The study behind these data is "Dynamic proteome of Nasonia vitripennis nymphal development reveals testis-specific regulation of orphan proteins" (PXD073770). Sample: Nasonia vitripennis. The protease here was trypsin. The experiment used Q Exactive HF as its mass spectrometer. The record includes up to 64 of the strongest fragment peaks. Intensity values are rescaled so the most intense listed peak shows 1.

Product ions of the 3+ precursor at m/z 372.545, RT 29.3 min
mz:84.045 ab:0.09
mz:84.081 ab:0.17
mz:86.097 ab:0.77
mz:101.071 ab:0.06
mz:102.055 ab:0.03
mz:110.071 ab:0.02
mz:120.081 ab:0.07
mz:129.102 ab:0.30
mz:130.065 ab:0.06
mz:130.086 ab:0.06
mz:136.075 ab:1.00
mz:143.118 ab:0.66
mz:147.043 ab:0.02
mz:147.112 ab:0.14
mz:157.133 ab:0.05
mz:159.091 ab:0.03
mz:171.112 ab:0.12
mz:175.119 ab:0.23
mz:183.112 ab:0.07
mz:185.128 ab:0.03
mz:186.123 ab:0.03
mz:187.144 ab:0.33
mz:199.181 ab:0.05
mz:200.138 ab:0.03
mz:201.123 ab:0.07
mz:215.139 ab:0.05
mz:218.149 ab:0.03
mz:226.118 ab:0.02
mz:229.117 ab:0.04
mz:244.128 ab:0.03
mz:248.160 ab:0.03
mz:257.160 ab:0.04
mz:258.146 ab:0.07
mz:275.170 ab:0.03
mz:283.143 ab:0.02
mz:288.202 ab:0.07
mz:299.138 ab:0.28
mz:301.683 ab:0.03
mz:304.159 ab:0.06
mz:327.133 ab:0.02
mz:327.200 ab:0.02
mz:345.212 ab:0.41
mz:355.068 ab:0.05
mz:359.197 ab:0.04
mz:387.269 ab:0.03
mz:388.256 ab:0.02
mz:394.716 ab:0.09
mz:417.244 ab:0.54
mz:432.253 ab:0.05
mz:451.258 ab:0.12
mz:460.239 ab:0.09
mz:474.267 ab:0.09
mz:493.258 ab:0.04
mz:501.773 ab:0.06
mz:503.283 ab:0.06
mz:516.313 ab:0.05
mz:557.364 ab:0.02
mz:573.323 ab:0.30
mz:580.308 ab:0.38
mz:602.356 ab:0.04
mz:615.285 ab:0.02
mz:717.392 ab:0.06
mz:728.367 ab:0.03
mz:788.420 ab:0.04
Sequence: IKAWNDIQK - almost certain, 99%
Elemental formula: C51H82N14O14
Theoretical neutral mass: 1114.6135 Da
Matched intensity: 25%
Bond coverage: 5 of 8
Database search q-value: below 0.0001
Source protein: Large ribosomal subunit protein uL4 C-terminal domain-containing protein (100114585, A0A7M7G9F4)
Position in protein: 176-184
Organism: Nasonia vitripennis
Neutral mass: 1114.613 Da
Fragment ions: 86.097 immonium L/I, 129.102 y1-H2O, 84.081 immonium K-NH3, 147.112 y1, 84.045 immonium Q-NH3, 258.146 y2-NH3, 503.283 y4, 130.086 y1-NH3, 501.773 y8++, 101.071 immonium Q, 257.160 y2-H2O, 493.258 y8-NH3++, 159.091 immonium W, 275.170 y2, 728.367 b6, 388.256 y3